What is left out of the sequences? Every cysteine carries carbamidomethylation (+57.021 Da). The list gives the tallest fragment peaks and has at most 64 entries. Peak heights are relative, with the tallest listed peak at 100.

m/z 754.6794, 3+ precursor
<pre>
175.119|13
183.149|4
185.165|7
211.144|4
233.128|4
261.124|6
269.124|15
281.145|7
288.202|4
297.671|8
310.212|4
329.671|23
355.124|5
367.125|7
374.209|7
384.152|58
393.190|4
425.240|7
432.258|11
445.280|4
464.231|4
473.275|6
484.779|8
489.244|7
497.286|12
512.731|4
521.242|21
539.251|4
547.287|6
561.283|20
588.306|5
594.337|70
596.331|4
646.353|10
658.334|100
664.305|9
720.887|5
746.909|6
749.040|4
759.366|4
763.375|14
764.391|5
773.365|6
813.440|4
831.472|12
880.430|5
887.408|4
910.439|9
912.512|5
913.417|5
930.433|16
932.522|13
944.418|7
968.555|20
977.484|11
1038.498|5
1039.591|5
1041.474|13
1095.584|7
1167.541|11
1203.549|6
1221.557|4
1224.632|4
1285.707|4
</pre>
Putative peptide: YPLVDGNGNFGSPGNDPPAAM(ox)R (confidence 0.99)
Mods: oxidation on M21
Calculated monoisotopic mass: 2261.0171 Da
Precursor error: -0.3 ppm
Cleavages seen: 15 of 21
Protein's organism: Frankia alni
Neutral mass: 2261.016 Da
Explained peaks:
<pre>
175.119|13 "y1"
183.149|4 "internal PL-CO"
185.165|7 "unassigned"
211.144|4 "internal PL"
233.128|4 "a2"
261.124|6 "b2"
269.124|15 "internal PGN"
281.145|7 "y5^2"
288.202|4 "unassigned"
297.671|8 "y6-CH4SO^2"
310.212|4 "internal PLV"
329.671|23 "y6^2"
355.124|5 "unassigned"
367.125|7 "unassigned"
374.209|7 "b3"
384.152|58 "internal PGND"
393.190|4 "y3"
425.240|7 "internal PLVD"
432.258|11 "unassigned"
445.280|4 "a4"
464.231|4 "y4"
473.275|6 "b4"
484.779|8 "unassigned"
489.244|7 "y10-CH4SO^2"
497.286|12 "y5-CH4SO"
512.731|4 "y10-NH3^2"
521.242|21 "y10^2"
539.251|4 "unassigned"
547.287|6 "unassigned"
561.283|20 "y5"
588.306|5 "b5"
594.337|70 "y6-CH4SO"
596.331|4 "unassigned"
646.353|10 "unassigned"
658.334|100 "y6"
664.305|9 "unassigned"
720.887|5 "unassigned"
746.909|6 "unassigned"
749.040|4 "unassigned"
759.366|4 "b7"
763.375|14 "unassigned"
764.391|5 "unassigned"
773.365|6 "y7"
813.440|4 "unassigned"
831.472|12 "unassigned"
880.430|5 "y9-CH4SO"
887.408|4 "y8"
910.439|9 "unassigned"
912.512|5 "unassigned"
913.417|5 "b9-NH3"
930.433|16 "b9"
932.522|13 "unassigned"
944.418|7 "y9"
968.555|20 "unassigned"
977.484|11 "y10-CH4SO"
1038.498|5 "unassigned"
1039.591|5 "unassigned"
1041.474|13 "y10"
1095.584|7 "unassigned"
1167.541|11 "y12-H2O"
1203.549|6 "b12-H2O"
1221.557|4 "b12"
1224.632|4 "unassigned"
1285.707|4 "unassigned"
</pre>

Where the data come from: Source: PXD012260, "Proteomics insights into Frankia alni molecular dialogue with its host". This sample is of Frankia alni ACN14a origin. Proteolysis: trypsin. Analysis was carried out on Q Exactive.